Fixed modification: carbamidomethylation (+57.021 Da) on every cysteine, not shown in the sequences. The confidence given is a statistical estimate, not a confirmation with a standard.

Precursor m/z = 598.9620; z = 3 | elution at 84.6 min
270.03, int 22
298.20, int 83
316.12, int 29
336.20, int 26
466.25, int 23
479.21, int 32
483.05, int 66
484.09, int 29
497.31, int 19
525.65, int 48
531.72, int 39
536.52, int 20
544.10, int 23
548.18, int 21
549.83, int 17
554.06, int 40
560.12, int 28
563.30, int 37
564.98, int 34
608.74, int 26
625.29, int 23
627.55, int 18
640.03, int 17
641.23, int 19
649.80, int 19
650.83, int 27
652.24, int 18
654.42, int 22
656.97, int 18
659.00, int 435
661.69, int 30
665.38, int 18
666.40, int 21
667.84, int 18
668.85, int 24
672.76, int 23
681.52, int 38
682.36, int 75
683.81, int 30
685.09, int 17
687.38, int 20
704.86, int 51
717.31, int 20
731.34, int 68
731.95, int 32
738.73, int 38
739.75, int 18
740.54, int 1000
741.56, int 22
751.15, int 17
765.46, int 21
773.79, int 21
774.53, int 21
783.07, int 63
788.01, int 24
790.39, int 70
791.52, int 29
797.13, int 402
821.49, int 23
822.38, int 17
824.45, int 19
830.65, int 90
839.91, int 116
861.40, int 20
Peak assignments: {"y9(2+)": 564.98, "y11(2+)": 659.00, "y12(2+)": 740.54, "y13(2+)": 797.13, "b3": 316.12, "b4": 479.21, "b3-H2O": 298.20, "b14-H2O(2+) or b7": 830.65}
Leading candidate: DSLYTSYYHSHPILV
ID confidence: 0.99
Modified residues: none
Elemental formula: C84H119N19O25
Cleavages seen: 4 of 14
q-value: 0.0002
Neutral mass: 1793.864 Da

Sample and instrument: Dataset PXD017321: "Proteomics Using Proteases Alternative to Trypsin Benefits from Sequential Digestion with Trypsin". Taxon: Schizosaccharomyces pombe OY26. Recorded for this sample: strain: oy26; material: whole cell lysate; extract: in-gel digest with AspN. Protease for the digest: Asp-N. Acquisition details: instrument LTQ Orbitrap Elite, fragmentation CID. Fragments were measured at unit resolution, so match them within 0.5 m/z.